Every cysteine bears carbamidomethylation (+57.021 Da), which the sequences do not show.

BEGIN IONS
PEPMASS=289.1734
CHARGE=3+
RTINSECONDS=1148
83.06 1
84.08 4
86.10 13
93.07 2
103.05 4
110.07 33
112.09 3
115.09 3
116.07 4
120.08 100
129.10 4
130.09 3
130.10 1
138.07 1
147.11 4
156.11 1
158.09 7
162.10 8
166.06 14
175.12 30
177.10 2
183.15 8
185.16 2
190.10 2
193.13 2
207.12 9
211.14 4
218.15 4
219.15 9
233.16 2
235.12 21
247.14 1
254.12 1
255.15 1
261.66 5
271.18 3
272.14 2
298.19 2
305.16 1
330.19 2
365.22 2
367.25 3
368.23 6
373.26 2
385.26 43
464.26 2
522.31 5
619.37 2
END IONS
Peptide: FVPHPIR
Conf.: almost certain, 99%
Formula: C42H64N12O8; Mass error: +1.6 ppm; Cleavages seen: 4 of 6; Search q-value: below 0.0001; Source protein: Ribosomal protein RPS4 (RPS4, A0A125YYJ1); Location: 158-164; Precursor neutral mass: 864.498 Da
Annotated peaks: 86.10 imm L/I; 110.07 imm H; 112.09 imm R-NH3; 120.08 imm F; 158.09 y1-NH3; 175.12 y1; 183.15 internal PI-CO; 193.13 y3²⁺; 207.12 internal PH-CO; 211.14 internal PI; 219.15 a2; 235.12 internal PH; 247.14 b2; 261.66 y4²⁺; 271.18 y2-NH3; 367.25 y3-H2O; 368.23 y3-NH3; 385.26 y3; 522.31 y4; 619.37 y5

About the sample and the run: Sample species: Toxoplasma gondii ME49. Sample conditions: strain: ME49; extract: in-gel tryptic digest. Cleaved with trypsin. The experiment used Orbitrap Eclipse as its mass spectrometer.